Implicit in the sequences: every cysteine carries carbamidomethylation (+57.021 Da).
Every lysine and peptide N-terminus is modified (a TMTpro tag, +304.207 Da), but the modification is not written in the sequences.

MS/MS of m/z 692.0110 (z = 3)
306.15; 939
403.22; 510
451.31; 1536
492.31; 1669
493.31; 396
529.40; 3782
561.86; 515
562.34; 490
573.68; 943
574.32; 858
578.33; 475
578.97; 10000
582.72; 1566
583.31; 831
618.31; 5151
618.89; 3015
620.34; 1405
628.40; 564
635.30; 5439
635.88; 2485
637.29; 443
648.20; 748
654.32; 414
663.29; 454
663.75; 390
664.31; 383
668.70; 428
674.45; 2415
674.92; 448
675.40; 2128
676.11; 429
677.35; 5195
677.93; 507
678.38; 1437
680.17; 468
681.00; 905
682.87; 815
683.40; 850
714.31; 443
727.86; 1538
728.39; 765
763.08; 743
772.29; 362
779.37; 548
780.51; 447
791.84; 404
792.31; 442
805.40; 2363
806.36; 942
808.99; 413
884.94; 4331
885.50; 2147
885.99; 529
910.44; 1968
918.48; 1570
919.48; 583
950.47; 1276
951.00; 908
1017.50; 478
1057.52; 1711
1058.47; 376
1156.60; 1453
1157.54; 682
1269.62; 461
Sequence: IDDMMFVLQGQWMR
Probability correct: 0.99
Modified residues: only the fixed ones; Calculated monoisotopic mass: 2073.0170 Da; Precursor mass error: -2.8 ppm; Intensity explained: 58%; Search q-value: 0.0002; Taxon: Homo sapiens; Observed mass: 2073.011 Da; Residues whose order the peaks leave open: I1-M4
Peak labels:
306.15; 939 (y2)
403.22; 510 (y6²⁺)
451.31; 1536 (?)
492.31; 1669 (y3)
493.31; 396 (y3 isotope)
529.40; 3782 (b6²⁺)
561.86; 515 (?)
562.34; 490 (?)
573.68; 943 (?)
574.32; 858 (?)
578.33; 475 (?)
578.97; 10000 (b7²⁺)
582.72; 1566 (y9²⁺)
583.31; 831 (?)
618.31; 5151 (?)
618.89; 3015 (?)
620.34; 1405 (y4)
628.40; 564 (?)
635.30; 5439 (b8²⁺)
635.88; 2485 (?)
637.29; 443 (?)
648.20; 748 (?)
654.32; 414 (?)
663.29; 454 (?)
663.75; 390 (?)
664.31; 383 (?)
668.70; 428 (?)
674.45; 2415 (?)
674.92; 448 (?)
675.40; 2128 (?)
676.11; 429 (?)
677.35; 5195 (y5)
677.93; 507 (?)
678.38; 1437 (?)
680.17; 468 (?)
681.00; 905 (?)
682.87; 815 (?)
683.40; 850 (?)
714.31; 443 (?)
727.86; 1538 (b10²⁺)
728.39; 765 (?)
763.08; 743 (?)
772.29; 362 (?)
779.37; 548 (b4)
780.51; 447 (?)
791.84; 404 (b11²⁺)
792.31; 442 (?)
805.40; 2363 (y6)
806.36; 942 (y6 isotope)
808.99; 413 (?)
884.94; 4331 (b12²⁺)
885.50; 2147 (?)
885.99; 529 (?)
910.44; 1968 (b5)
918.48; 1570 (y7)
919.48; 583 (y7 isotope)
950.47; 1276 (b13²⁺)
951.00; 908 (?)
1017.50; 478 (y8)
1057.52; 1711 (b6)
1058.47; 376 (b6 isotope)
1156.60; 1453 (b7)
1157.54; 682 (b7 isotope)
1269.62; 461 (b8)

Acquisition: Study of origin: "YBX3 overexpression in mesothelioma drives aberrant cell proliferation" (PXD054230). Sample origin: Homo sapiens. Conditions of this sample: material: cultured cells; mixed conditions: mesothelioma patient-derived cell lines 7T, 8T, 13T and healthy primary control cells. Digested with trypsin. Acquired on Orbitrap Fusion Lumos with CID. MS2 resolution: low (0.5 m/z tolerance).